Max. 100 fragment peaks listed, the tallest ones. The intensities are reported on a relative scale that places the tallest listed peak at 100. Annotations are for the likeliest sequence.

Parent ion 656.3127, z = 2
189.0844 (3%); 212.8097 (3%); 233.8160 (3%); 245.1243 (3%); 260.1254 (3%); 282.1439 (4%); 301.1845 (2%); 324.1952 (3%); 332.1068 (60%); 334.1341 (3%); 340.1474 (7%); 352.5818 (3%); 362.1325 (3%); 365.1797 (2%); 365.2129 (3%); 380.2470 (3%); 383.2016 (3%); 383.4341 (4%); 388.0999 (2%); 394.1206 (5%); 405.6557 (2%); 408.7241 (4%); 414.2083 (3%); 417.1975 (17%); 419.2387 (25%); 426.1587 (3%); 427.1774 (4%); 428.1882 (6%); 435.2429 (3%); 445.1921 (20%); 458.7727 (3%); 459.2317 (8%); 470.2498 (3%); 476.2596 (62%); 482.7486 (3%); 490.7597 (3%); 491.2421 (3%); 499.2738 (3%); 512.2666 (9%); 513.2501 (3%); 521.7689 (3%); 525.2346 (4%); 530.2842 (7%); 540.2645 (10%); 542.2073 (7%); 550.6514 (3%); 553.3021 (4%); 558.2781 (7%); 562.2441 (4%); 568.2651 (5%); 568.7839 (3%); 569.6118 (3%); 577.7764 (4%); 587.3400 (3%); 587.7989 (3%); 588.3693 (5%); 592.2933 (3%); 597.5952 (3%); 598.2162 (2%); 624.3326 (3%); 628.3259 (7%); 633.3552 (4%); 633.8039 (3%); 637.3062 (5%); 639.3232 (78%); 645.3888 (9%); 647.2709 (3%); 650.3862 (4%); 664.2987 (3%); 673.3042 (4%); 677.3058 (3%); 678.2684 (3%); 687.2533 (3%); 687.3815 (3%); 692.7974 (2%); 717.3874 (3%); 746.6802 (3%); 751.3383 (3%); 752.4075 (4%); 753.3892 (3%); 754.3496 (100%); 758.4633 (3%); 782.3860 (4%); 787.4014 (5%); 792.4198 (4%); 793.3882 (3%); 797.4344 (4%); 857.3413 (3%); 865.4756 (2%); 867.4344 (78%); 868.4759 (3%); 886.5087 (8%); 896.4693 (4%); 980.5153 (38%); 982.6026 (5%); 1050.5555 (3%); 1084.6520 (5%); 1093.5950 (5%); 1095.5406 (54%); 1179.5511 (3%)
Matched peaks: a2 = 189.0844 | b3 = 332.1068 | a4 = 417.1975 | y3 = 419.2387 | b4-H2O = 427.1774 | b4 = 445.1921 | y4-NH3 = 459.2317 | y4 = 476.2596 | y8++ = 490.7597 | a5 = 530.2842 | b5-H2O = 540.2645 | b5 = 558.2781 | y5 = 639.3232 | b6 = 673.3042 | y6 = 754.3496 | y7 = 867.4344 | y8 = 980.5153 | y9 = 1095.5406
Candidates:
1. SEDLLDYGPFR	high, 99%
Monoisotopic mass: 1310.6143 Da
Share of listed intensity explained: 66%
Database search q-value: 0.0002
Protein match: Dolichyl-diphosphooligosaccharide--protein glycosyltransferase subunit 1 (RPN1, P04843)
Species: Homo sapiens
Stretches of unproven order: S1-E2, P9-R11

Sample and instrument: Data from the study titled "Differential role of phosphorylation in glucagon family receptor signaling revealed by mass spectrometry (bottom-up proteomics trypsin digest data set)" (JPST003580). The sample under study is from Homo sapiens. Peptides were generated by digestion with trypsin.